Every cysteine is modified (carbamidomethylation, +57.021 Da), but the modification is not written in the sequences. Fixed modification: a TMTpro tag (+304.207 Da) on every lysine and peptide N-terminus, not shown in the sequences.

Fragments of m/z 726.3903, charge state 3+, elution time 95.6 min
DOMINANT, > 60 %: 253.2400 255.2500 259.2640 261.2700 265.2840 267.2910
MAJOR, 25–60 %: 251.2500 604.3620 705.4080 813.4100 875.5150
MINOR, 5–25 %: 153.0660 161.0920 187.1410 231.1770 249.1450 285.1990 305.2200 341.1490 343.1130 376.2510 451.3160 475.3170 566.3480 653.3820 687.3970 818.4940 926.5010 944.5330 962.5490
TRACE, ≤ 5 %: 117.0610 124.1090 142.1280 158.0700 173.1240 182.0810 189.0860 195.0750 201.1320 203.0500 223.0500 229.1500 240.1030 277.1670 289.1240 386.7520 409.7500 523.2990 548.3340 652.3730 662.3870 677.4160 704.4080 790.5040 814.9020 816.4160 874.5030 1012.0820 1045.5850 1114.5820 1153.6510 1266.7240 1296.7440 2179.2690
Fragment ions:
451.32  y1
566.35  y2
653.38  y3
813.41  y4
926.50  y5
1114.58  y7
376.25  b1
475.32  b2
604.36  b3
705.41  b4
818.49  b5
875.52  b6
962.55  b7
548.33  y2-H2O
687.40  b4-H2O
944.53  b7-H2O
1045.59  b8-H2O
677.42  a4
790.50  a5
Proposed peptide: AVETLGSTSTICSDK (99%)
Modifications: only the fixed ones; Elemental formula: C79[13C]14H159N19[15N]4O33S; Precursor error: -2.4 ppm; Intensity explained: 29%; Cleavages seen: 13 of 14; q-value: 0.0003; Precursor neutral mass: 2176.149 Da; Specificity: one end was not made by the enzyme; Stretches of unproven order: S9-T10

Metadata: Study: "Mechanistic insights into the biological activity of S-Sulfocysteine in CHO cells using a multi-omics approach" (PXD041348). The sample derives from Cricetulus griseus. Conditions of this sample: run type: fraction series; strain: CHO-K1 GS; material: cells; extract: tryptic peptides, high pH reversed-phase fraction; fraction: fraction 3. Digestion: trypsin. Data acquired on timsTOF Pro.